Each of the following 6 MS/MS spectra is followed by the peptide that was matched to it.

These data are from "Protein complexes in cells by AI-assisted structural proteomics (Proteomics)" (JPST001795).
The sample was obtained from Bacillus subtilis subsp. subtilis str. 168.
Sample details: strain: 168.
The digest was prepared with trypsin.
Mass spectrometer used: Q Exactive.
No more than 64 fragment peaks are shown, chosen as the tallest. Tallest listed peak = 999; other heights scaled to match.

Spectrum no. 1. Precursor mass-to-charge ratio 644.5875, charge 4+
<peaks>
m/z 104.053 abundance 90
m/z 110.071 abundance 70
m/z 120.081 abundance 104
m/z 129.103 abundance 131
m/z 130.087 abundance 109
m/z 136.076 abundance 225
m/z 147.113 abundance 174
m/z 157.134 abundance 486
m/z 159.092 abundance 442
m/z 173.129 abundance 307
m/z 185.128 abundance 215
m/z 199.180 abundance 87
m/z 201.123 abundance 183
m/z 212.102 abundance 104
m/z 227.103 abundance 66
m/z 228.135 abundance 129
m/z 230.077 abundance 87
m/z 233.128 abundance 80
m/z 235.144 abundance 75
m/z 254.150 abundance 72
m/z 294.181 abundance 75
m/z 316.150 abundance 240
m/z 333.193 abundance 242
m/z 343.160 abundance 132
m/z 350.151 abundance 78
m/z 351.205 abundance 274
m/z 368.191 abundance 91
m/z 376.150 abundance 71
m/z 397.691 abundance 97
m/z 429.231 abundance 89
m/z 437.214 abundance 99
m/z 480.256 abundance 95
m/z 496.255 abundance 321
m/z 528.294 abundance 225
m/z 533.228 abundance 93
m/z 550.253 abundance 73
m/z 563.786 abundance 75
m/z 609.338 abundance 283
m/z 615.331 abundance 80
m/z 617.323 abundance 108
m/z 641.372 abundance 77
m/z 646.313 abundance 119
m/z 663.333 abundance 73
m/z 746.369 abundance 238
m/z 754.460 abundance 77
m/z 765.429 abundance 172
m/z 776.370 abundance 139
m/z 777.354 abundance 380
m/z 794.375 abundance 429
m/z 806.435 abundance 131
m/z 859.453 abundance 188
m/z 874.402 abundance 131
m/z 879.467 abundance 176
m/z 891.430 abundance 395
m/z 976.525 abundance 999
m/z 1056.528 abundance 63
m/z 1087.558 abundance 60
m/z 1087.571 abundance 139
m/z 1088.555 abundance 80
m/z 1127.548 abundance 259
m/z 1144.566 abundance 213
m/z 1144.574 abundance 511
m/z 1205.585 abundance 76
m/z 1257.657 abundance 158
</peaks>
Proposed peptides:
  QHFHIMPPVGLLNDPNGVIYWK (prob. 0.99)
Molecular formula: C122H179N31O29S
Mass error: +0.1 ppm
Measured neutral mass: 2574.321 Da
Order not shown by the fragments: Q1-H4, P8-V9, N13-D14, G17-V18
Peak assignments: 104.05: Imm-M, 110.07: Imm-H, 120.08: Imm-F, 129.10: y(1)-H2O, 130.09: y(1)-NH3, 136.08: Imm-Y, 147.11: y(1), 159.09: Imm-W, 212.10: internal PN, 228.14: internal LN, 230.08: internal ND, 254.15: internal PVG, 294.18: internal PPV, 333.19: y(2), 343.16: internal LND, 350.15: internal YW, 351.21: internal PPVG, 368.19: internal PNGV, 397.69: b(6)++, 437.21: b(7)-H2O++, 480.26: y(8)-NH3++, 496.26: y(3), 533.23: b(4)-NH3, 550.25: b(4), 563.79: b(10)-H2O++, 609.34: y(4), 646.31: b(5)-NH3, 663.33: b(5), 765.43: y(6), 776.37: b(6)-H2O, 777.35: b(6)-NH3, 794.38: b(6), 874.40: b(7)-NH3, 879.47: y(7), 891.43: b(7), 976.53: y(8), 1087.56: b(9), 1088.56: b(9) iso1, 1127.55: b(10)-NH3, 1144.57: b(10), 1205.59: y(10), 1257.66: b(11)

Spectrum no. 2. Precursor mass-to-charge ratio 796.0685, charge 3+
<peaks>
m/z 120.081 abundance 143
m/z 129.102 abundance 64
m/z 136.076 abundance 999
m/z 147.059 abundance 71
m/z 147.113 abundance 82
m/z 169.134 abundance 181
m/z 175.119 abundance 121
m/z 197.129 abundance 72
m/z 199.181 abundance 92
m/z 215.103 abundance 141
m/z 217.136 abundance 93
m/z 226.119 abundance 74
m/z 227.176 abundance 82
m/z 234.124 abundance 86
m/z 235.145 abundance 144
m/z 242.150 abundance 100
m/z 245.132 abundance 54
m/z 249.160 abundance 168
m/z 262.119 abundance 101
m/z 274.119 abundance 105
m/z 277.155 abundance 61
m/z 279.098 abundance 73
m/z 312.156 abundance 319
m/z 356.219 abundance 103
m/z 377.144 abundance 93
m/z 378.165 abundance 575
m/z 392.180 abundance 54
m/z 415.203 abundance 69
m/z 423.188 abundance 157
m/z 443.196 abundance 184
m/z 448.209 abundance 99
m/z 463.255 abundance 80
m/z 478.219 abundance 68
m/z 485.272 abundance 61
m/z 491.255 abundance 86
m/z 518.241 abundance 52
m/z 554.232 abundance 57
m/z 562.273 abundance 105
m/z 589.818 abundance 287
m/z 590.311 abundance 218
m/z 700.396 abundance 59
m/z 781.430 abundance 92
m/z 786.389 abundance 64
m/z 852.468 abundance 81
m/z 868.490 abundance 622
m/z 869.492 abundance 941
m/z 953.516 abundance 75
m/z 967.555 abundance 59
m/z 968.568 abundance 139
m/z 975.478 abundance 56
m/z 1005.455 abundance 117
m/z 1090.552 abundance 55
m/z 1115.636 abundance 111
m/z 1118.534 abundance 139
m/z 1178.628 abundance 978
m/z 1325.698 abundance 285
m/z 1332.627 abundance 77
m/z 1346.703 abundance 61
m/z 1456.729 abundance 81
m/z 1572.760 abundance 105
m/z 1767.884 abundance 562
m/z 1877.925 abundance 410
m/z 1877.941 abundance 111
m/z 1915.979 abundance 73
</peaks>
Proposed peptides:
  VDYIQPVDMFPQTAHVEAVAR (prob. 0.99)
Molecular formula: C107H164N28O32S
Mass error: +2.1 ppm
Measured neutral mass: 2385.184 Da
Order not shown by the fragments: V1-D2, P6-V7, P11-Q12, H15-A20
Peak assignments: 120.08: Imm-F, 136.08: Imm-Y, 169.13: internal PV-CO, 175.12: y(1), 197.13: internal PV, 215.10: b(2), 226.12: internal QP, 242.15: internal IQ, 249.16: internal YI-CO, 277.16: internal YI, 279.10: internal DY, 312.16: internal PVD, 378.17: b(3), 392.18: internal DYI, 443.20: internal PVDM, 463.26: a(4), 491.26: b(4), 589.82: y(11)++, 781.43: y(7), 786.39: y(14)++, 852.47: y(8), 953.52: y(9), 1178.63: y(11), 1325.70: y(12), 1456.73: y(13), 1767.88: y(16), 1877.94: y(17)-H2O

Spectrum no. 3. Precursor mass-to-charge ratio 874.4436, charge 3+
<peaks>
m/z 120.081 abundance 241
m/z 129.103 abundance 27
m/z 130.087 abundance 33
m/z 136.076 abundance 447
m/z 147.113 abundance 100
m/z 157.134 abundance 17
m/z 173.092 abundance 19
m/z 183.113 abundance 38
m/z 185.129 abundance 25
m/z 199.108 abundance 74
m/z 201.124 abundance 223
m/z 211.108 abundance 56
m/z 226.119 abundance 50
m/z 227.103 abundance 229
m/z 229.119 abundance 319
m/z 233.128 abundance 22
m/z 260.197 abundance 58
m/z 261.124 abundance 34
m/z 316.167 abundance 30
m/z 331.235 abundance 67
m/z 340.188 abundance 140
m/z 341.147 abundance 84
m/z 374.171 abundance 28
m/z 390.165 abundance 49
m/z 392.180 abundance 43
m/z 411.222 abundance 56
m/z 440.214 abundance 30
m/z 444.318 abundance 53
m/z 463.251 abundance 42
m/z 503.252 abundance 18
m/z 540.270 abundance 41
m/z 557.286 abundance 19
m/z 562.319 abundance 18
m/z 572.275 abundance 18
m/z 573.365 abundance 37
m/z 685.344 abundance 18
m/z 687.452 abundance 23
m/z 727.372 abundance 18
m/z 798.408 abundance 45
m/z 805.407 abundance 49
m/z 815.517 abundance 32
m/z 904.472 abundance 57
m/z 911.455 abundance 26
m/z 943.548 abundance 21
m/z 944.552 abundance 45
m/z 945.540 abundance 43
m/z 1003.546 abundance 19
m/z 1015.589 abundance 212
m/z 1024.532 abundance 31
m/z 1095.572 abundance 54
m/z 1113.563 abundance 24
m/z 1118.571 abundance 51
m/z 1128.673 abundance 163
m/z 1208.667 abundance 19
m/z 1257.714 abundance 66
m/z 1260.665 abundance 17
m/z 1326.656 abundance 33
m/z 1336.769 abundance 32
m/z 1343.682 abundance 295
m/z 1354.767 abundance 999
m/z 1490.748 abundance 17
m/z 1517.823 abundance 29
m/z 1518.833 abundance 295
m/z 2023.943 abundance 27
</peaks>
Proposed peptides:
  IASAGQAGAAFVSFPQDVVNEVTNTK (prob. 0.90)
Molecular formula: C115H181N31O39
Mass error: -1.6 ppm
Measured neutral mass: 2620.309 Da
Order not shown by the fragments: I1-A2, S3-A9, F11-S13, P15-Q16, N20-E21, T23-T25
Peak assignments: 120.08: Imm-F, 129.10: y(1)-H2O, 130.09: y(1)-NH3, 147.11: y(1), 157.13: a(2), 173.09: y(3)-NH3++, 185.13: b(2), 463.25: y(4), 562.32: y(5), 727.37: b(9), 798.41: b(10), 805.41: y(7), 904.47: y(8), 1003.55: y(9), 1113.56: b(13)-H2O, 1118.57: y(10), 1326.66: y(12)-NH3, 1343.68: y(12), 1490.75: y(13)

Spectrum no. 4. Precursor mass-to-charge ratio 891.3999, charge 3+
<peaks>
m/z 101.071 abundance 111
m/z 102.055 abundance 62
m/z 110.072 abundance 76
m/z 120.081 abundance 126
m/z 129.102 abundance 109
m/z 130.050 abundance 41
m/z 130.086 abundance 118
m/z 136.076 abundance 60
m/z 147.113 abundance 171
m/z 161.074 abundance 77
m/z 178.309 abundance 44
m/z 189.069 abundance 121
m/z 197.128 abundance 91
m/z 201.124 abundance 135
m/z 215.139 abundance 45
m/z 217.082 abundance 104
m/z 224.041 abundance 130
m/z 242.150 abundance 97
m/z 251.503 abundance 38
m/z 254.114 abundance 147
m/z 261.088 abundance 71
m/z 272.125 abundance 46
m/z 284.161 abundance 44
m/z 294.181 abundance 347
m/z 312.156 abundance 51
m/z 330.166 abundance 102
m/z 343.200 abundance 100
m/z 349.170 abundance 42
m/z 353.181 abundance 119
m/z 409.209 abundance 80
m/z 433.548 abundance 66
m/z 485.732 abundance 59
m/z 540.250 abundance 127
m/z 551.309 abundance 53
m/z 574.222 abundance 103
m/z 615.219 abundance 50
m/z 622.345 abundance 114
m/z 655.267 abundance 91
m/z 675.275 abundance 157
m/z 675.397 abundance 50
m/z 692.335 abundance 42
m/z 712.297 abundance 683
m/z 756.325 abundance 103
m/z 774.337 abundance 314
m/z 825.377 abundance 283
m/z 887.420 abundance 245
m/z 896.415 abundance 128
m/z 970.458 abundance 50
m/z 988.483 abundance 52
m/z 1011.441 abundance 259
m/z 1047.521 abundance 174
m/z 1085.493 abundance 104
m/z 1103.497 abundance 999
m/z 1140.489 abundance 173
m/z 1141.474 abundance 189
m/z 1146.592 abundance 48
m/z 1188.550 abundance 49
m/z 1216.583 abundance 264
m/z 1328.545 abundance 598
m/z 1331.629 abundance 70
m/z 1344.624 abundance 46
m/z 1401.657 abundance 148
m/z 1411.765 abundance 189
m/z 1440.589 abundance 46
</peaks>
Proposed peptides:
  SGEHYTVLTDIQGMEDALGDMDFK (prob. 0.99)
Molecular formula: C114H174N28O42S2
Mass error: -0.1 ppm
Measured neutral mass: 2671.178 Da
Order not shown by the fragments: S1-Y5
Peak assignments: 101.07: Imm-Q, 102.06: Imm-E, 110.07: Imm-H, 120.08: Imm-F, 129.10: y(1)-H2O, 130.09: y(1)-NH3, 136.08: Imm-Y, 147.11: y(1), 161.07: internal GM-CO, 189.07: internal GM, 197.13: internal LT-H2O, 201.12: internal TV, 215.14: internal LT, 217.08: internal TD, 242.15: internal IQ, 261.09: internal ME, 294.18: y(2), 312.16: internal LTD-H2O, 330.17: internal LTD, 409.21: y(3), 485.73: b(9)-H2O++, 540.25: y(4), 574.22: b(5), 655.27: y(5), 675.28: b(6), 692.34: b(13)-H2O++, 712.30: y(6), 756.33: b(7)-H2O, 774.34: b(7), 825.38: y(7), 887.42: b(8), 896.42: y(8), 970.46: b(9)-H2O, 988.48: b(9), 1011.44: y(9), 1085.49: b(10)-H2O, 1103.50: b(10), 1140.49: y(10), 1216.58: b(11), 1328.55: y(12), 1344.62: b(12), 1401.66: b(13)

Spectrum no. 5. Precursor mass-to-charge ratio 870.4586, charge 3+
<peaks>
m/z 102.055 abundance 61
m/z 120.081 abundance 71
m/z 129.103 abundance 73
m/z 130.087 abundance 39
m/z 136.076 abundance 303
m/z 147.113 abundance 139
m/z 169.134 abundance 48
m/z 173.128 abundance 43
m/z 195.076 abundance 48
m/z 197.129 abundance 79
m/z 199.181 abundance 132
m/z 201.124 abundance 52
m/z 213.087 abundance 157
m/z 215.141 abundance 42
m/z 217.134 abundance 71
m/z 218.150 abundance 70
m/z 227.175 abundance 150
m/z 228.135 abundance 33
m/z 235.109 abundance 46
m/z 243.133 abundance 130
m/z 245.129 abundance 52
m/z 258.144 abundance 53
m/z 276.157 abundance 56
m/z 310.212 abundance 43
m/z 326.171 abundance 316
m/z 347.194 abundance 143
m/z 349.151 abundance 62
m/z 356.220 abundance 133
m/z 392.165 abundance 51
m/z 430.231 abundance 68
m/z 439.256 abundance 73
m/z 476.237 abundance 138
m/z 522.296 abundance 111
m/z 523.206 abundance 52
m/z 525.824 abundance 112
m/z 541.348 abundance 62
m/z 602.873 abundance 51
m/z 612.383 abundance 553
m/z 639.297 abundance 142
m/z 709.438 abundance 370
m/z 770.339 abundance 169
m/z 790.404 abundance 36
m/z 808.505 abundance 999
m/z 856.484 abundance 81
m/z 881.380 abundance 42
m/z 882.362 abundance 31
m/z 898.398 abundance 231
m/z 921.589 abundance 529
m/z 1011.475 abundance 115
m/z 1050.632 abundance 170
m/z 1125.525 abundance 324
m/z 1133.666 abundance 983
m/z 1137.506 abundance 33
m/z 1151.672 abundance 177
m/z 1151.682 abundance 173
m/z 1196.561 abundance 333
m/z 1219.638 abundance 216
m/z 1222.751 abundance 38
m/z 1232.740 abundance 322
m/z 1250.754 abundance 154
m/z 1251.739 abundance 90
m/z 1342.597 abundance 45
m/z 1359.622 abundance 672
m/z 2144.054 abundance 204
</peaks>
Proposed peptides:
  RLSLAAPVLETVYANLQMYEAEK (prob. 0.99)
Molecular formula: C117H189N29O36S
Mass error: -1.2 ppm
Measured neutral mass: 2608.354 Da
Order not shown by the fragments: R1-A5
Peak assignments: 102.06: Imm-E, 129.10: y(1)-H2O, 130.09: y(1)-NH3, 136.08: Imm-Y, 147.11: y(1), 169.13: internal PV-CO, 173.13: internal LS-CO, 197.13: internal PV, 201.12: internal LS, 215.14: internal LE-CO, 228.14: internal NL, 235.11: internal YA, 243.13: internal LE, 258.14: y(2)-H2O, 276.16: y(2), 310.21: internal PVL, 347.19: y(3), 349.15: internal YAN, 439.26: internal PVLE, 476.24: y(4), 525.82: b(10)++, 541.35: b(5), 612.38: b(6), 639.30: y(5), 709.44: b(7), 770.34: y(6), 808.51: b(8), 856.48: b(16)++, 881.38: y(7)-NH3, 898.40: y(7), 921.59: b(9), 1011.48: y(8), 1050.63: b(10), 1125.53: y(9), 1133.67: b(11)-H2O, 1151.68: b(11), 1196.56: y(10), 1222.75: a(12), 1232.74: b(12)-H2O, 1250.75: b(12), 1342.60: y(11)-NH3, 1359.62: y(11)

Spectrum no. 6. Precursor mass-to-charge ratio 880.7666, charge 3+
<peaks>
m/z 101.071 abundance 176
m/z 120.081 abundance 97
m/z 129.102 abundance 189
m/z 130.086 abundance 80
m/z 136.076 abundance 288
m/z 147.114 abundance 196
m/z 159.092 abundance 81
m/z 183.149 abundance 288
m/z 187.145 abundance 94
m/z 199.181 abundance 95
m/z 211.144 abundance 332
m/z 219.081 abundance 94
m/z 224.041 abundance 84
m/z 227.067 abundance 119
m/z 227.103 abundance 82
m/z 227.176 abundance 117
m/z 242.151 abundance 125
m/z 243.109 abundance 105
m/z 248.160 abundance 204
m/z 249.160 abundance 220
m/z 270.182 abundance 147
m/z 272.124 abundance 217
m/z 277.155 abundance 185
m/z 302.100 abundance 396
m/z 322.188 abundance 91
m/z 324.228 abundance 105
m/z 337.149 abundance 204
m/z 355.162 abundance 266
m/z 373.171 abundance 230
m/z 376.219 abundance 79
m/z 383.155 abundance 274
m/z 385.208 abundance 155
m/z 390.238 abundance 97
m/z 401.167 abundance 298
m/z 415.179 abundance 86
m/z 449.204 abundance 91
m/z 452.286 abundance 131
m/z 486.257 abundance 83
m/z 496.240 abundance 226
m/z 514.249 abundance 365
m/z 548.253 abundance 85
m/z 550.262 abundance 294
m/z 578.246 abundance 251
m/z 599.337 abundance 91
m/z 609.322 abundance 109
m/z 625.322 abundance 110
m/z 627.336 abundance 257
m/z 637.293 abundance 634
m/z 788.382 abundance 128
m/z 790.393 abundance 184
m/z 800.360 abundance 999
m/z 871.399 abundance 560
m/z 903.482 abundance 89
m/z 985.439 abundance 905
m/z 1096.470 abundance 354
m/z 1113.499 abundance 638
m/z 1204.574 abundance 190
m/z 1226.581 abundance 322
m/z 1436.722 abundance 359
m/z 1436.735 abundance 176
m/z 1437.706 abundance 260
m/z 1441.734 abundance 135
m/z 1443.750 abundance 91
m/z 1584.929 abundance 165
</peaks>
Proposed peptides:
  EDGVLIYIGDEPLLQNAYSC[+71.0371]QTK (prob. 0.90)
Measured neutral mass: 2639.278 Da
Peak assignments: 101.07: Imm-Q, 129.10: y(1)-H2O, 130.09: y(1)-NH3, 136.08: Imm-Y, 147.11: y(1), 183.15: internal PL-CO, 199.18: internal LI-CO, 211.14: internal PL, 227.07: b(2)-H2O, 227.10: internal EP, 227.18: internal LI, 242.15: internal LQ, 243.11: internal QN, 248.16: y(2), 249.16: internal IY-CO, 270.18: internal GVL, 272.12: internal DGV, 277.16: internal IY, 302.10: b(3), 324.23: internal PLL, 373.17: a(4), 376.22: y(3), 383.16: b(4)-H2O, 385.21: internal DGVL, 390.24: internal LIY, 401.17: b(4), 415.18: internal IGDE, 449.20: internal YIGD, 452.29: internal PLLQ, 486.26: a(5), 496.24: b(5)-H2O, 514.25: b(5), 548.25: y(9)-H2O++, 550.26: y(4), 599.34: a(6), 609.32: b(6)-H2O, 627.34: b(6), 637.29: y(5), 790.39: b(7), 800.36: y(6), 871.40: y(7), 903.48: b(8), 985.44: y(8), 1096.47: y(9)-NH3, 1113.50: y(9), 1204.57: b(11), 1226.58: y(10), 1436.72: y(12)